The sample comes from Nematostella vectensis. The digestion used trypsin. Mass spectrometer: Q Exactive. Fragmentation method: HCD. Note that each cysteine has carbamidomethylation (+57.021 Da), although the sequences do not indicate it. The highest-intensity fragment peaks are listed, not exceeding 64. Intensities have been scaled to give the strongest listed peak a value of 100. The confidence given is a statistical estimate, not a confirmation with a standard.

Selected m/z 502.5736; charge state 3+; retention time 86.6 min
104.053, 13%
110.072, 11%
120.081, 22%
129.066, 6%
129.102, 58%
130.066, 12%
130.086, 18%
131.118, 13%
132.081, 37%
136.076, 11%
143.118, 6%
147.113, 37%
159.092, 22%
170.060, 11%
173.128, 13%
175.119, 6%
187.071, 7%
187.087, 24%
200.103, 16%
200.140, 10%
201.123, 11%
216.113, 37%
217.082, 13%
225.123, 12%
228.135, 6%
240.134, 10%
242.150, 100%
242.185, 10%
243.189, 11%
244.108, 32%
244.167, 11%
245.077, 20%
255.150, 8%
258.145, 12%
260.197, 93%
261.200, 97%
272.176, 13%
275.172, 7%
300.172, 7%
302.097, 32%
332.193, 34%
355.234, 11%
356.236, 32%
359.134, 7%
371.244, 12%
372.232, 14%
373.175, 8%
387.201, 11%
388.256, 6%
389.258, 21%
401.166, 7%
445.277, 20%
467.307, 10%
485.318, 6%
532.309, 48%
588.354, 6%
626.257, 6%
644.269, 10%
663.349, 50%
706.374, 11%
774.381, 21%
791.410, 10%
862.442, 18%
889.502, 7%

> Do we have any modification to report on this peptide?
No modification to report.

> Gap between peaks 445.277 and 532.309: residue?
The gap amounts to 87.032; the matching residue is serine (S) at residue mass 87.032.

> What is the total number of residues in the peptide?
The peptide has 14 residues.

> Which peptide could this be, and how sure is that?
GWDEGVAQMSLGQK
Probability: 0.99

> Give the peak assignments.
{"immonium M": 104.05, "y1-H2O": 129.10, "y1-NH3": 130.09, "y1": 147.11, "immonium W": 159.09, "a2": 216.11, "GVA internal": 228.14, "b2": 244.11, "y2-NH3": 258.15, "y2": 275.17, "DEG internal": 302.10, "y3": 332.19, "b3": 359.13, "y7-H2O++": 387.20, "DEGV internal": 401.17, "y4": 445.28, "y5": 532.31, "b6-H2O": 626.26, "b6": 644.27, "y6": 663.35, "y7-NH3": 774.38, "y7": 791.41, "y8": 862.44}

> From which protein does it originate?
peptidylprolyl isomerase (NEMVEDRAFT_v1g137650, A7SY88), residues 59 to 72.

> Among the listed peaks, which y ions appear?
y1, y2, y3, y4, y5, y6, y7 and y8.